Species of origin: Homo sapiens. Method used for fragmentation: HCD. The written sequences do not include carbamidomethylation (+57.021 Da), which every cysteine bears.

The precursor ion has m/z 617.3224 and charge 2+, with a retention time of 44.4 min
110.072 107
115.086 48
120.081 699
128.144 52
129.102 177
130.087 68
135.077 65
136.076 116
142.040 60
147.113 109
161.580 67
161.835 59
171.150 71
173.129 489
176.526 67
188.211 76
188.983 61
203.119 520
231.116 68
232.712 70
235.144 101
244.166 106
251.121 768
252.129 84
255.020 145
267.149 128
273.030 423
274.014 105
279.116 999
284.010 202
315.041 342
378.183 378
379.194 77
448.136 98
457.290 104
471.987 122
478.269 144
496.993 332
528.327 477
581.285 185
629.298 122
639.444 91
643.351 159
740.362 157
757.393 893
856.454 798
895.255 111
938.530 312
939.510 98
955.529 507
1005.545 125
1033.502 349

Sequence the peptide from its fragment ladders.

The precursor has m/z 617.3224 and charge 2+, which gives a neutral mass of 1232.630 Da.

From the C-terminus, the y series, with water plus one proton (19.018) as its origin:
y1 147.113: +128.095 = K
y2 244.166: +97.053 = P
y4 457.290: +213.124 = a mass that would fit G + R, or N + V
y5 528.327: +71.037 = A
y6 643.351: +115.024 = D
y7 757.393: +114.042 = N
y8 856.454: +99.061 = V
y9 955.529: +99.075 = V
Interval from the last y ion to the full peptide (MH+): 278.11 = a mass that would fit D + Y, or F + M

The b series is read from the N-terminus and starts from a proton (1.007):
b2 279.116: +278.109 = a mass that would fit D + Y, or F + M
b3 378.183: +99.067 = V

From these steps alone: <gap 278.109>VVNDA<gap 213.124>PK.

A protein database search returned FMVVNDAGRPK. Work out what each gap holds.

278.109 Da is FM, whose residues add up to 278.109.
213.124 Da is GR, whose residues add up to 213.123.
Peptide mass: 1232.634 Da (calculated).

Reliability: firm, 99%
Annotated peaks: 120.081 Imm-F, 129.102 y(1)-18, 130.087 y(1)-17, 147.113 y(1), 203.119 internal MV-28, 231.116 internal MV, 244.166 y(2), 251.121 a(2), 279.116 b(2), 378.183 b(3), 457.290 y(4), 478.269 y(9)^2, 528.327 y(5), 643.351 y(6), 740.362 y(7)-17, 757.393 y(7), 856.454 y(8), 955.529 y(9)